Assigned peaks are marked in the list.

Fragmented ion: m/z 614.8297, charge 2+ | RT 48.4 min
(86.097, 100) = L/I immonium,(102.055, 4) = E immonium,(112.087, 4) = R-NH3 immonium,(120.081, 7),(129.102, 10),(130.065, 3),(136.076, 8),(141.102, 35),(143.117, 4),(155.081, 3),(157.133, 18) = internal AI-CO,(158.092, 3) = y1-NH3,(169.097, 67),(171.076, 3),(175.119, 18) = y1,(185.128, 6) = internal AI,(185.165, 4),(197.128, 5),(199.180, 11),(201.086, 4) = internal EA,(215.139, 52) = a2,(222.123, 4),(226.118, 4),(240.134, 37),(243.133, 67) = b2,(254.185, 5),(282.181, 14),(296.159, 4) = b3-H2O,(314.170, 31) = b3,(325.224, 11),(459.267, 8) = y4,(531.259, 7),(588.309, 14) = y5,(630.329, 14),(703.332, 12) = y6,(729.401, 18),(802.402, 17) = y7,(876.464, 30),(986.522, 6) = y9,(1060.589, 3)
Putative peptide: IEAIVDENGLR, probability 99%
Theoretical neutral mass: 1227.6459 Da; Error: -0.9 ppm; Share of listed intensity explained: 54%; Bonds covered: 7 of 10; Observed mass: 1227.645 Da; Residues whose order the peaks leave open: I1-E2, N8-L10
Probable second peptide in the scan: APAIFVVQNNR/2 at m/z 614.84, with 169.097 = b2 | 240.134 = b3 | 531.259 = y4 | 630.329 = y5 | 729.401 = y6 | 876.464 = y7 | 1060.589 = y9

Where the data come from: Organism(s): Priestia megaterium NBRC 15308 = ATCC 14581. Recorded for this sample: strain: NBRC 15308 (ATCC 14581). Proteolysis: trypsin. Spectra from Q Exactive.